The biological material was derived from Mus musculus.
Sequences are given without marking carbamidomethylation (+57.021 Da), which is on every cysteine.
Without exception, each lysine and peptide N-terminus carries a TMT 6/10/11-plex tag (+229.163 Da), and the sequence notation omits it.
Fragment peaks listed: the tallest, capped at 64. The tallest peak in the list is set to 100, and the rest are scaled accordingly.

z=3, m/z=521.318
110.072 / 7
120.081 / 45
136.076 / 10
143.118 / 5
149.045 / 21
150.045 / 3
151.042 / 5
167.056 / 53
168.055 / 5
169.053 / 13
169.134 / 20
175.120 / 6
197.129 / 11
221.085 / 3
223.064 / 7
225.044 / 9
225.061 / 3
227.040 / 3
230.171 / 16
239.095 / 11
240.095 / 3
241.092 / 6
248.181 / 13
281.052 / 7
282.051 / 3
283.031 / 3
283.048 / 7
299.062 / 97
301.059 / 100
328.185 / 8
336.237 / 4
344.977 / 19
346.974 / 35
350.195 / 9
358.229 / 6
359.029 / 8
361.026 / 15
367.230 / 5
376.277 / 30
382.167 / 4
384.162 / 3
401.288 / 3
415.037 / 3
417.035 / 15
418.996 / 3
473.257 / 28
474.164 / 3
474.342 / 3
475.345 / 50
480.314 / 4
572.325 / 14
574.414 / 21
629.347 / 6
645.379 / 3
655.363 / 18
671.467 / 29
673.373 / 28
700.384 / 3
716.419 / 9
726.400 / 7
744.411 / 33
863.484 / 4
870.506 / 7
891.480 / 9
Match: QN[+0.9840]VTAFPVVK (confidence 0.90); Q[+0.9840]NVTAFPVVK (confidence 0.05)
Same sequence; the site is what is uncertain.
Formula: C67[13C]8H122N14[15N]2O19; Calculated mass: 1560.9281 Da; Bonds covered: 9 of 9; Source protein: Thioredoxin domain-containing protein 16 (Txndc16, Q7TN22)
Matched peaks (top candidate): [(120.081, "imm(F)"), (230.171, "whole tag"), (336.237, "y4++"), (358.229, "b1"), (376.277, "y1"), (473.257, "b2"), (475.345, "y2"), (572.325, "b3"), (574.414, "y3"), (645.379, "a4"), (655.363, "b4-H2O"), (671.467, "y4"), (673.373, "b4"), (716.419, "a5"), (726.400, "b5-H2O"), (744.411, "b5"), (863.484, "a6"), (891.480, "b6")]